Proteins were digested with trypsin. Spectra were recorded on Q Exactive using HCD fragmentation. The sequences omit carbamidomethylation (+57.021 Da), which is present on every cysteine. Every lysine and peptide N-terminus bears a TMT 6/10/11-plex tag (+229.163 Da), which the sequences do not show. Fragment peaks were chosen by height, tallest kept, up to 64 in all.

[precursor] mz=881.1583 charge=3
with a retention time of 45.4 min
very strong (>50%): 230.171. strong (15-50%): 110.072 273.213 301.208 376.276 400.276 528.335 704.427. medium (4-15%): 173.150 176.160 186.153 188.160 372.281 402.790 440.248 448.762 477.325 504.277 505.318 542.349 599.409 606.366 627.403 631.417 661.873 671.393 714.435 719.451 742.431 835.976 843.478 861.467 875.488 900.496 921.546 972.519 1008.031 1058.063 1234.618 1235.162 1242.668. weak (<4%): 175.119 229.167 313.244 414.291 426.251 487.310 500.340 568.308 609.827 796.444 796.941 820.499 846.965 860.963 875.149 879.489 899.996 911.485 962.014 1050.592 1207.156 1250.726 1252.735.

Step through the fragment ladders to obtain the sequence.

Taking the precursor at m/z 881.1583 with its charge of 3+, we get a neutral mass of 2640.453 Da.

The y ions, taken from the C-terminus, build up from water plus a proton (19.018):
y1 376.276: +357.258 = K(+229.16)
y2 505.318: +129.042 = E
y3 606.366: +101.048 = T
y4 719.451: +113.085 = L/I
y5 820.499: +101.048 = T
y6 921.546: +101.047 = T
y7 1050.592: +129.046 = E
Intact peptide (MH+) less the final y ion: 1590.87 = residues not identified by this step

b ladder (N-terminus first), start = proton (1.007):
b1 301.208: +300.201 = A with the terminal +229.16
b2 400.276: +99.068 = V
b3 528.335: +128.059 = Q
b4 627.403: +99.068 = V
b5 714.435: +87.032 = S
b6 843.478: +129.043 = E
b7 972.519: +129.041 = E
b9 1234.618: +262.099 = tentatively D + F, or M + M, order unknown

Given the precursor mass, the b ion at 1234.618 and the y ion at 1050.592 break bonds that are 357.26 apart: K(+229.16)

Combined: AVQVSEE[262.099 Da]KETTLTEK. These steps give only the mass of each gap. Leu and Ile weigh the same, so both are written L.

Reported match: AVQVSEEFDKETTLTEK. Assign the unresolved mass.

FD weighs 262.095, for the gap of 262.099.
The peptide's calculated mass is 2640.447 Da.

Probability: 99%
Peak identities:
- 230.17: tag ion
- 301.21: b1
- 376.28: y1
- 528.34: b3
- 704.43: y8 2+
- 400.28: b2
- 273.21: a1
- 606.37: y3
- 627.40: b4
- 1234.62: b9
- 372.28: a2
- 505.32: y2
- 921.55: y6
- 719.45: y4
- 972.52: b7
- 875.49: prec-NH3 3+
- 843.48: b6
- 861.47: b11 2+ M+1
- 714.44: b5
- 1008.03: y13 2+
- 900.50: y11 2+ M+1
- 599.41: a4
- 860.96: b11 2+
- 900.00: y11 2+
- 875.15: prec-H2O 3+
- 500.34: a3
- 1050.59: y7
- 820.50: y5
- 487.31: y2-H2O
- 796.94: b10 2+ M+1
- 962.01: b13 2+
- 911.49: b12 2+
- 796.44: b10 2+